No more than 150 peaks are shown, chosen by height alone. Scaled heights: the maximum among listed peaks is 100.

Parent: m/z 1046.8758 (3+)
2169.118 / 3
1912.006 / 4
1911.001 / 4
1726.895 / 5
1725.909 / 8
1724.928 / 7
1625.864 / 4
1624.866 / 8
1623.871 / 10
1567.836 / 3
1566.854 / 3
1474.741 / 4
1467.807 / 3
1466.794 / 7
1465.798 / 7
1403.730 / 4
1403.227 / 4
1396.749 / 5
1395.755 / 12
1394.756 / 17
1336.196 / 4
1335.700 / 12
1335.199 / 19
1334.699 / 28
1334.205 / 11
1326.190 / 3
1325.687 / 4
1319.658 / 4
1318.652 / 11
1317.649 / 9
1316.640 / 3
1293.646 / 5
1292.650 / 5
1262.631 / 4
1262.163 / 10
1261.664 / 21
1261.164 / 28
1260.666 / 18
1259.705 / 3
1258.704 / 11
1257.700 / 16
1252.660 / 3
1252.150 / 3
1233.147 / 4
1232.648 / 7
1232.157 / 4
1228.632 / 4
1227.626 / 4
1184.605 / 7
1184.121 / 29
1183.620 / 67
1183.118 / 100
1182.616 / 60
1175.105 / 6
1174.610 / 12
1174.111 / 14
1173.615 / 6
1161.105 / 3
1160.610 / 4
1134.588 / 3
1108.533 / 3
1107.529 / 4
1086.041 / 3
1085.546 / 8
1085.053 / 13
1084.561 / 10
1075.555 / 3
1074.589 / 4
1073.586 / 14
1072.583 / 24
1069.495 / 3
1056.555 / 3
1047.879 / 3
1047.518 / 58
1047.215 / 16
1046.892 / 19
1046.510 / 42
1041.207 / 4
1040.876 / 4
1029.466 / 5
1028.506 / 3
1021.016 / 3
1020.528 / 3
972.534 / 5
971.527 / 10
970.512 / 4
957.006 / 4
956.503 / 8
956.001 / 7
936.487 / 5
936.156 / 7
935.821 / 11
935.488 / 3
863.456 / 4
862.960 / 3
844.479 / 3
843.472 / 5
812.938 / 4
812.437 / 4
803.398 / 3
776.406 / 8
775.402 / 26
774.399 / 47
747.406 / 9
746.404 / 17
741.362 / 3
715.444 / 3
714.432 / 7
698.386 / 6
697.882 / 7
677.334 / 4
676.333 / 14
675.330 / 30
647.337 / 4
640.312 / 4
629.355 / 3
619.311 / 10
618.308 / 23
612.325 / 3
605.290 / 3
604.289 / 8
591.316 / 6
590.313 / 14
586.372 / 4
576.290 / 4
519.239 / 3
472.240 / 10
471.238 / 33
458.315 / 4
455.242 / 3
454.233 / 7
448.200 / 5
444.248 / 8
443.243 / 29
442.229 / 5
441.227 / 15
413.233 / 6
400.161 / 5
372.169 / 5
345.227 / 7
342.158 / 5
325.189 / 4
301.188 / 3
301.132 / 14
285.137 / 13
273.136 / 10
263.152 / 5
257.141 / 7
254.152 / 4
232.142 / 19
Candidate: VAYHFGVPVGAEWTGTAHK(+58.01)TQEQQLIGR - 35%
Measured neutral mass: 3137.606 Da
Fragment assignments: y2 232.142, int GVP 254.152, int HF-CO 257.141, int YH-CO 273.136, int HF 285.137, int YH 301.132, int PVGA 325.189, int HFG 342.158, y3 345.227, int AYH 372.169, y7-H2O^2 413.233, int HFGV 441.227, int HFGV iso1 442.229, a4 443.243, a4 iso1 444.248, int YHF 448.200, int PVGAE 454.233, y4 458.315, b4 471.238, b4 iso1 472.240, int AYHF 519.239, y5 586.372, a5 590.313, a5 iso1 591.316, b5 618.308, b5 iso1 619.311, int PVGAEW 640.312, a6 647.337, b6 675.330, b6 iso1 676.333, b6 iso2 677.334, y6 714.432, a7 746.404, a7 iso1 747.406, b7 774.399, b7 iso1 775.402, b7 iso2 776.406, y7 843.472, y7 iso1 844.479, y15^2 863.456, y25^3 935.821, y25^3 iso1 936.156, y25^3 iso2 936.487, b9 970.512, y8 971.527, y8 iso1 972.534, y17^2 1021.016, parent-H2O^3 1040.876, parent-H2O^3 iso1 1041.207, y9 1072.583, y9 iso1 1073.586, y9 iso2 1074.589, y20^2 1134.588, y21-H2O^2 1174.111, y21-H2O^2 iso1 1174.610, y21-H2O^2 iso2 1175.105, y21^2 1183.118, y21^2 iso1 1183.620, y21^2 iso2 1184.121, b12 1227.626, b12 iso1 1228.632, y22^2 1232.648, y22^2 iso1 1233.147, y23-H2O^2 1252.150, y23-H2O^2 iso1 1252.660, y24-H2O^2 1325.687, y24-H2O^2 iso1 1326.190, y24^2 1334.699, y24^2 iso1 1335.199, y24^2 iso2 1335.700, y24^2 iso3 1336.196, y25^2 1403.227, y25^2 iso1 1403.730, y13 1567.836, y15 1725.909

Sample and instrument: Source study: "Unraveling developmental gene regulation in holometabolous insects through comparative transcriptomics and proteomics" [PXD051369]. Species of origin: Bombyx mori. The sample: material: whole animal; time: egg, freshly laid (white); stage: egg. The enzyme used for digestion was trypsin. Instrument = Orbitrap Exploris 480; fragmentation = HCD.